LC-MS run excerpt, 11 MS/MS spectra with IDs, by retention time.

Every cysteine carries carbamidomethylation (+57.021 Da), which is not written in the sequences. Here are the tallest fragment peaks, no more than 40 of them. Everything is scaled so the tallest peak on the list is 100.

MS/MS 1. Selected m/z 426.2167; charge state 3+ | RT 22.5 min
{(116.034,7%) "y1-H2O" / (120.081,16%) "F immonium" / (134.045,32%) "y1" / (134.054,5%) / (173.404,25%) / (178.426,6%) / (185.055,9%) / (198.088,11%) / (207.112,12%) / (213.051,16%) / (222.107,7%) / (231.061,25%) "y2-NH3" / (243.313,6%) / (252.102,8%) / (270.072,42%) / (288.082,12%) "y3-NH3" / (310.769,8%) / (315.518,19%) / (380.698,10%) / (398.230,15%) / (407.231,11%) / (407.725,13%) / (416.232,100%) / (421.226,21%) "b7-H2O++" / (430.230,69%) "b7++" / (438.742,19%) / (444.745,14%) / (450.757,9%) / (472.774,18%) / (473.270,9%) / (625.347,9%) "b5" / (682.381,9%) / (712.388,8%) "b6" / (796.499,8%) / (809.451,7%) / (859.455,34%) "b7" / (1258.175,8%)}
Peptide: IKHVM[Oxidation]SFIGND
Chance of being right: 0.90
Not ruled out: none in contention
Monoisotopic mass: 1275.6282 Da

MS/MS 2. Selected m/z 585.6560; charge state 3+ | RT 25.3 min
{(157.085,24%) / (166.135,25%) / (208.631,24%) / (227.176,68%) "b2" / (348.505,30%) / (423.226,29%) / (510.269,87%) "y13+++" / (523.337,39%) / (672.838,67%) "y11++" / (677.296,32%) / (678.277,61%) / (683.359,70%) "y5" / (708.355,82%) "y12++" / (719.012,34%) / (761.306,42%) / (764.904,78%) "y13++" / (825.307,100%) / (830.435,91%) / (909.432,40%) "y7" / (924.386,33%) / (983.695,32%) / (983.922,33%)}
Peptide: ILIAHGQLPEHELER
Chance of being right: 0.90
Not ruled out: none in contention
Monoisotopic mass: 1753.9475 Da

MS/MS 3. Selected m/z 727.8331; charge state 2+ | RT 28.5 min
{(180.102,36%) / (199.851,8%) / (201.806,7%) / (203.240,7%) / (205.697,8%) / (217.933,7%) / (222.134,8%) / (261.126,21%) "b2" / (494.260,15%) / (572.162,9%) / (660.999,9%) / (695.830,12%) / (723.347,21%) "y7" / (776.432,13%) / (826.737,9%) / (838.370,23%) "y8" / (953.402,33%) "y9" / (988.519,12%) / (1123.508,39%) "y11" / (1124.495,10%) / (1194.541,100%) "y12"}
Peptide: IM[Oxidation]AGLDDGFSGEAR
Chance of being right: 0.90
Not ruled out: none in contention
Monoisotopic mass: 1453.6507 Da

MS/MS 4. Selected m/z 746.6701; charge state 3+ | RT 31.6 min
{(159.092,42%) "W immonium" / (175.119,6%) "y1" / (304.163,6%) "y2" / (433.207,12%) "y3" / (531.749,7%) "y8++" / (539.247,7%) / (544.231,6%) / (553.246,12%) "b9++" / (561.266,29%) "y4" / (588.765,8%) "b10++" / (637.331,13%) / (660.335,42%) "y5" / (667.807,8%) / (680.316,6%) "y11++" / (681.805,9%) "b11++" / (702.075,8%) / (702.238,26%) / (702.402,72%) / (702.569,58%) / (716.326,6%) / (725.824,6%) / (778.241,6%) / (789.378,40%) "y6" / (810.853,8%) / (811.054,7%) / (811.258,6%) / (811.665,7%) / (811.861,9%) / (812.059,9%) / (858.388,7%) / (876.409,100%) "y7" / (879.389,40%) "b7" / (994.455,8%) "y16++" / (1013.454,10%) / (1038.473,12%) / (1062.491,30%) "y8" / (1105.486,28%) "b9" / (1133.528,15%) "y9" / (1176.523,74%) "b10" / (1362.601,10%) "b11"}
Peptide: YSELRDDPEAWSEVQEER
Chance of being right: 0.99
Not ruled out: none in contention
Monoisotopic mass: 2236.9873 Da

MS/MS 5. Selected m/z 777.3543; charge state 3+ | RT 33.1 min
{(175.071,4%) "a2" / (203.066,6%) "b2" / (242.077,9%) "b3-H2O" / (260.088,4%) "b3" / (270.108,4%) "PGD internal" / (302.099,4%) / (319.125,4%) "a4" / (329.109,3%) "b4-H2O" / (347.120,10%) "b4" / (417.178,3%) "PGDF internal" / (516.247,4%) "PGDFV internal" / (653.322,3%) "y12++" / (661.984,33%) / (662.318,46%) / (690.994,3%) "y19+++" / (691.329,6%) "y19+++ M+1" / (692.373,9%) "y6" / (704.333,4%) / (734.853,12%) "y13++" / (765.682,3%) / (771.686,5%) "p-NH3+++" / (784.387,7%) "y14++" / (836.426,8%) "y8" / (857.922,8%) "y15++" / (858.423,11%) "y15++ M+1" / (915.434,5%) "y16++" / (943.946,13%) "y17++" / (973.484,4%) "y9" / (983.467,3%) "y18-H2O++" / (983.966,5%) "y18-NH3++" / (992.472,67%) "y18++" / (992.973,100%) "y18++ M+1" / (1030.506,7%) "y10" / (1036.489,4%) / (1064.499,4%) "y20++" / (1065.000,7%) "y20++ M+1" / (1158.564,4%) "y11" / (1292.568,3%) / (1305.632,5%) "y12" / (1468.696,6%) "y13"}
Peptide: DSGSPGDFVYFQGHGSPGIYSR
Chance of being right: 0.99
Not ruled out: none in contention
Monoisotopic mass: 2329.0400 Da

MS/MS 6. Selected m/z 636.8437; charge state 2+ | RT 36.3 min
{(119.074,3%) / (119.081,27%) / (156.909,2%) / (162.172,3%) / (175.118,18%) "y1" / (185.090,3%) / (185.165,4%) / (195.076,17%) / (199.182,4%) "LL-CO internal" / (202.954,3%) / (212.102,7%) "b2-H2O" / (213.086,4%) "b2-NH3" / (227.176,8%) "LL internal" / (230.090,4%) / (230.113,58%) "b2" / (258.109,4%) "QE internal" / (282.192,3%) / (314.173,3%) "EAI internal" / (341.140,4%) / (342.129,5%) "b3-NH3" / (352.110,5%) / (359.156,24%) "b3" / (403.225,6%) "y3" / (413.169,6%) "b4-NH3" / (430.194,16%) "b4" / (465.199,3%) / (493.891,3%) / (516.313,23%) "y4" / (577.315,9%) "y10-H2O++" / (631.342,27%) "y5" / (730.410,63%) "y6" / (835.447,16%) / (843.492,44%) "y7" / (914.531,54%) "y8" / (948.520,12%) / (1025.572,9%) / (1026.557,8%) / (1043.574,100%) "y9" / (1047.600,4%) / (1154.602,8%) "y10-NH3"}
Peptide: TQEAIVDLLDR
Chance of being right: 0.99
Not ruled out: none in contention
Monoisotopic mass: 1271.6721 Da

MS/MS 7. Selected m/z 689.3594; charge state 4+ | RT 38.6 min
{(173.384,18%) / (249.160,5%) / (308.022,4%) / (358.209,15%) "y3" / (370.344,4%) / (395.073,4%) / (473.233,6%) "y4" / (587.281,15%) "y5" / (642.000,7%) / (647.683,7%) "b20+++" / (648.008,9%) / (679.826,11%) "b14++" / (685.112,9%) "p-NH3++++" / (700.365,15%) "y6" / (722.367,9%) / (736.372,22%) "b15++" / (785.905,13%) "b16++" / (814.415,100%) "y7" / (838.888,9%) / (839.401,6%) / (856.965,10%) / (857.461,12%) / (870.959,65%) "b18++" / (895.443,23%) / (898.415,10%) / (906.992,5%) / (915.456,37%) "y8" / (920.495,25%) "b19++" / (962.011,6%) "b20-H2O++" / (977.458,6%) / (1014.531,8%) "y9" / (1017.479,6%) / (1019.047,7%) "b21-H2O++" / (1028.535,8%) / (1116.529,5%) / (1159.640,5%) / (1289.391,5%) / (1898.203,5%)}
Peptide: GSENHGSVVSHPGLIVGLVTNINDPNK
Chance of being right: 0.90
Not ruled out: none in contention
Monoisotopic mass: 2753.4097 Da

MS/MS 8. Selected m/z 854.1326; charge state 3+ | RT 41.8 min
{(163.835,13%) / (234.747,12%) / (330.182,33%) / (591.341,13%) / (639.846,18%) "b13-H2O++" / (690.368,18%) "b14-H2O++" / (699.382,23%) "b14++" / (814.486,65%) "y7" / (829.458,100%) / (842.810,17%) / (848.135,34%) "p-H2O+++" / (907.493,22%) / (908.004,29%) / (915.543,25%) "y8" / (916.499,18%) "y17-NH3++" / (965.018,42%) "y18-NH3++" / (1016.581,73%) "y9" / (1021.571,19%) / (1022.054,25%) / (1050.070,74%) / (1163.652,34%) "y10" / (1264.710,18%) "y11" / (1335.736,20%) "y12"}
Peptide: QLGGMKPIIGTEATFTTPWLTAVK
Chance of being right: 0.90
Not ruled out: none in contention
Monoisotopic mass: 2559.3771 Da

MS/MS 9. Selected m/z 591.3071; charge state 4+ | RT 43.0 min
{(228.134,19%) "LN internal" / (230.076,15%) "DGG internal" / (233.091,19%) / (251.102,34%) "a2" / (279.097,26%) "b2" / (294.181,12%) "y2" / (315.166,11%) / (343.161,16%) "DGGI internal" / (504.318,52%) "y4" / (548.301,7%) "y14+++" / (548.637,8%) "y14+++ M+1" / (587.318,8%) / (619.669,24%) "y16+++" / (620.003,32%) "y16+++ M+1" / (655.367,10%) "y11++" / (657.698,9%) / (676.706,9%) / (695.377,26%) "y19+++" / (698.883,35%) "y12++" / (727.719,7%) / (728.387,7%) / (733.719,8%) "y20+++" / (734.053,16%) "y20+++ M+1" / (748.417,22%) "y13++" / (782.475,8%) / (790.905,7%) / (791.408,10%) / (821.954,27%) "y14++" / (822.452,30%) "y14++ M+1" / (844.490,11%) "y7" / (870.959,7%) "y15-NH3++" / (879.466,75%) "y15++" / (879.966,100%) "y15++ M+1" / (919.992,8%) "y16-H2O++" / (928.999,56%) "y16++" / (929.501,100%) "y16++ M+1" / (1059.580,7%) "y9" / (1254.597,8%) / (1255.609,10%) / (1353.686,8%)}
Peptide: YDGGIVDFVSHLNTPKDPLFK
Chance of being right: 0.99
Not ruled out: none in contention
Monoisotopic mass: 2361.2005 Da

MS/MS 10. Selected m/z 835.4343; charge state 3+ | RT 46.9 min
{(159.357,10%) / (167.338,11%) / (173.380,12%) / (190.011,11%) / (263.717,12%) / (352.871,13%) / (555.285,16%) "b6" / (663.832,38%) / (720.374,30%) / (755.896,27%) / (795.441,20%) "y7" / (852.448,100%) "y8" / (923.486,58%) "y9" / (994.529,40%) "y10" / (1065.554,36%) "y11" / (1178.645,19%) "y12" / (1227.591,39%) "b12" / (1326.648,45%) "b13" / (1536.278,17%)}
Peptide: ANQAGLEITEAEVLAAAGTTDFLAK
Chance of being right: 0.90
Not ruled out: none in contention
Monoisotopic mass: 2503.2806 Da

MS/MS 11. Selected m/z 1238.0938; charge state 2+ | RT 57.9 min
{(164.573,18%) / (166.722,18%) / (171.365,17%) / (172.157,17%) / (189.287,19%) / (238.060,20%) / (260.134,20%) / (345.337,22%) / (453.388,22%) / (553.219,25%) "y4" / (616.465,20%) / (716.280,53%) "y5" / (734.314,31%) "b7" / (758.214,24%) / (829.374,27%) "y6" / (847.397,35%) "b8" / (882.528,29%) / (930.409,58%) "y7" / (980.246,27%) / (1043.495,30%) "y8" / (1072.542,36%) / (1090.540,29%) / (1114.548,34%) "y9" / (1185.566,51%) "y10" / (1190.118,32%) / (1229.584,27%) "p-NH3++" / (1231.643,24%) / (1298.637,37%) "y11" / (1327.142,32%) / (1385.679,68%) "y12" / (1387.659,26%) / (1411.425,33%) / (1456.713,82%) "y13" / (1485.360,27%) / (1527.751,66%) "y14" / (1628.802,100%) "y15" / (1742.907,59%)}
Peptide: TGVEM[Oxidation]EALTAASIAALTIYDMCK
Chance of being right: 0.99
Not ruled out: none in contention
Monoisotopic mass: 2474.1743 Da

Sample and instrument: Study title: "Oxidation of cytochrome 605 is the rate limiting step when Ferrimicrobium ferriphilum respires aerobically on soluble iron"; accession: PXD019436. Species sampled: Ferrimicrobium acidiphilum DSM 19497. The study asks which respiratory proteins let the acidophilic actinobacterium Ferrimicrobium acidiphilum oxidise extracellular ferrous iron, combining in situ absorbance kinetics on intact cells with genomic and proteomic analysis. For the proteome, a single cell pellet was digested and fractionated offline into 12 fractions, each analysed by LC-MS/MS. Cells lysed in 1% SDS with sonication, reduced with TCEP, alkylated with iodoacetamide, chloroform-methanol precipitated, trypsin digested, SepPak cleaned, basic reverse phase fractionated into 12 fractions; nano C18 LC on Orbitrap Fusion, DDA HCD. Conditions of this sample: strain: DSM 19497; material: cells. Enzyme: trypsin. Instrument: Orbitrap Fusion, HCD.